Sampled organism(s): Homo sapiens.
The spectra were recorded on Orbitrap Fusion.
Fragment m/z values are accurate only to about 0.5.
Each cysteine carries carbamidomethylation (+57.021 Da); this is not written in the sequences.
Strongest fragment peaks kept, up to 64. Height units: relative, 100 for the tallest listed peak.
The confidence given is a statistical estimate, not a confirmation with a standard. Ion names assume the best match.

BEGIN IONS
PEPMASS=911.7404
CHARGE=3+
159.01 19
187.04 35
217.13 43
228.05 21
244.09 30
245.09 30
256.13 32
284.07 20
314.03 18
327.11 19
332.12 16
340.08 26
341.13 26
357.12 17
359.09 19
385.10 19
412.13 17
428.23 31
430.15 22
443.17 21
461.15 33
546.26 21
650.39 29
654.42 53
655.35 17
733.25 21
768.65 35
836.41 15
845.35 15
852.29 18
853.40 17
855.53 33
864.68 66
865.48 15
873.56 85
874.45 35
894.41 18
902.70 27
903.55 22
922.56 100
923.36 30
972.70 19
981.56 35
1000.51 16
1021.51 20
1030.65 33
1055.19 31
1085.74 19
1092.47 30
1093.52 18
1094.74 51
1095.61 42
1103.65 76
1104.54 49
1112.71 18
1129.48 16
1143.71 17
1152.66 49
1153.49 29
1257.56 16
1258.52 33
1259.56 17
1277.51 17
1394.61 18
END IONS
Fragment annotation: y2+ at 256.13, y3+ at 327.11, y4+ at 428.23, y6+ at 654.42, y11++ at 650.39, y15++ at 845.35, y17++ at 922.56, y19++ at 1030.65, y21++ at 1152.66, y21+++ at 768.65, b2+ at 187.04, b3+ at 244.09, b4+ at 359.09, b5+ at 430.15, b17++ at 864.68, y15-H2O++ at 836.41, y19-H3PO4++ at 981.56, y19-H2O++ at 1021.51, y20-H3PO4++ at 1055.19, b5-H2O+ at 412.13, a2+ at 159.01, a8+ at 733.25, y17-H3PO4++ or y16++ at 873.56, y21-H3PO4++ or y20++ at 1103.65, y6+ iso1 at 655.35
Best candidate: GEGDAPFSEPGTTSTQR[+10.0083]PSS[+79.9663]PETATK[+8.0142], favoured / GEGDAPFSEPGTTSTQR[+10.0083]PS[+79.9663]SPETATK[+8.0142], outside chance / GEGDAPFSEPGTTS[+79.9663]TQR[+10.0083]PSSPETATK[+8.0142], outside chance